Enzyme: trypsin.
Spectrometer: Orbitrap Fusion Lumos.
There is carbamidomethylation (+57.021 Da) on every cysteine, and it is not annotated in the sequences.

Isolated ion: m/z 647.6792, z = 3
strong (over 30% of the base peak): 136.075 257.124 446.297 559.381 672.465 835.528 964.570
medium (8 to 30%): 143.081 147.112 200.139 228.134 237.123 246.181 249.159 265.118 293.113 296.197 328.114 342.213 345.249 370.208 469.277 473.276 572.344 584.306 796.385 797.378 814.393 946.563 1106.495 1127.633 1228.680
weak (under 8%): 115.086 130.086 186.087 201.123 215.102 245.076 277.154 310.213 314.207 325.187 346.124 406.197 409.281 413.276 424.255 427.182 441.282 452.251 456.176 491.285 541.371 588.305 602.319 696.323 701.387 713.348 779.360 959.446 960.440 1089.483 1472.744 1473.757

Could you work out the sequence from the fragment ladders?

Since the precursor at m/z 647.6792 has charge 3+, its neutral mass is 1940.016 Da.

y series, read from the C-terminus, beginning at water plus a proton (19.018):
y1 147.112: +128.094 = K
y2 246.181: +99.069 = V
y3 345.249: +99.068 = V
y4 446.297: +101.048 = T
y5 559.381: +113.084 = L/I
y6 672.465: +113.084 = L/I
y7 835.528: +163.063 = Y
y8 964.570: +129.042 = E
y9 1127.633: +163.063 = Y
y10 1228.680: +101.047 = T
y12 1472.744: +244.064 = tentatively D + E, order unknown
Final y -> MH+: 468.28 = a gap, left open

Starting from a proton (1.007), the b series reads from the N-terminus:
b2 143.081: +142.074 = a gap consistent with A + A
b3 257.124: +114.043 = N
b4 370.208: +113.084 = L/I
b5 469.277: +99.069 = V
b6 584.306: +115.029 = D
b7 713.348: +129.042 = E
b8 814.393: +101.045 = T
b10 1106.495: +292.102 = tentatively E + Y, order unknown

That gives [142.074]NLVDETYEYLLTVVK; these steps do not settle the rest. Leu and Ile weigh the same, so both are written L.

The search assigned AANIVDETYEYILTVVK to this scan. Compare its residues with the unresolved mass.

142.074 Da is AA, whose residues add up to 142.074.
Peptide mass: 1940.014 Da (calculated).

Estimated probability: 99%
Peak labels: a2 (115.086), y1-17 (130.086), imm. Y (136.075), b2 (143.081), y1 (147.112), internal AN (186.087), internal NI-28 (200.139), internal TV (201.123), internal VD (215.102), internal NI (228.134), internal TY-28 (237.123), internal DE (245.076), y2 (246.181), internal YI-28 (249.159), b3 (257.124), internal TY (265.118), internal YI (277.154), internal YE (293.113), internal LTV-18 (296.197), internal LTV (314.207), internal DET-18 (328.114), a4 (342.213), y3 (345.249), internal DET (346.124), b4 (370.208), internal EYI (406.197), internal LTVV (413.276), a5 (441.282), y4 (446.297), b5-17 (452.251), internal YEY (456.176), b5 (469.277), internal YILT (491.285), y5-18 (541.371), y5 (559.381), b6 (584.306), y6 (672.465), b7-17 (696.323), b7 (713.348), b8-18 (796.385), b8 (814.393), y7 (835.528), y8-18 (946.563), b9-18 (959.446), y8 (964.570), b10 (1106.495), y9 (1127.633), y10 (1228.680), y12 (1472.744), y12+i (1473.757)